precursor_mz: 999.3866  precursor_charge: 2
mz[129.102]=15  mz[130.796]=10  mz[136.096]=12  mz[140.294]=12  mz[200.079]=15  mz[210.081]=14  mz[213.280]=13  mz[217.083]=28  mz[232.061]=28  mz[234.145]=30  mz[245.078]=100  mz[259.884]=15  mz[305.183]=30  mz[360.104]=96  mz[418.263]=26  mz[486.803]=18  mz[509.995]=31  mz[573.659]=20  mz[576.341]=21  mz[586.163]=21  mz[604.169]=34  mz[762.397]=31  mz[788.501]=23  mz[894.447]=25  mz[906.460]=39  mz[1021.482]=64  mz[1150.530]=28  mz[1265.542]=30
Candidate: DEDEDEDEDGSGESALASK (confidence 0.99)
Elemental formula: C76H116N20O43; Precursor mass error: +4.1 ppm; Organism: Homo sapiens; Observed mass: 1996.759 Da; Order not shown by the fragments: D1-E2, E4-D5, G10-S11, G12-E13, S14-A15, S18-K19
Peaks accounted for:
mz[129.102]=15(y(1)-H2O+)  mz[130.796]=10(?)  mz[136.096]=12(?)  mz[140.294]=12(?)  mz[200.079]=15(?)  mz[210.081]=14(?)  mz[213.280]=13(?)  mz[217.083]=28(a(2)+)  mz[232.061]=28(?)  mz[234.145]=30(y(2)+)  mz[245.078]=100(b(2)+)  mz[259.884]=15(?)  mz[305.183]=30(y(3)+)  mz[360.104]=96(b(3)+)  mz[418.263]=26(y(4)+)  mz[486.803]=18(?)  mz[509.995]=31(?)  mz[573.659]=20(?)  mz[576.341]=21(y(6)+)  mz[586.163]=21(b(5)-H2O+)  mz[604.169]=34(b(5)+)  mz[762.397]=31(y(8)+)  mz[788.501]=23(?)  mz[894.447]=25(?)  mz[906.460]=39(y(10)+)  mz[1021.482]=64(y(11)+)  mz[1150.530]=28(y(12)+)  mz[1265.542]=30(y(13)+)

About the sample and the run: In terms of species, the sample is from Homo sapiens. The data were collected using HCD fragmentation.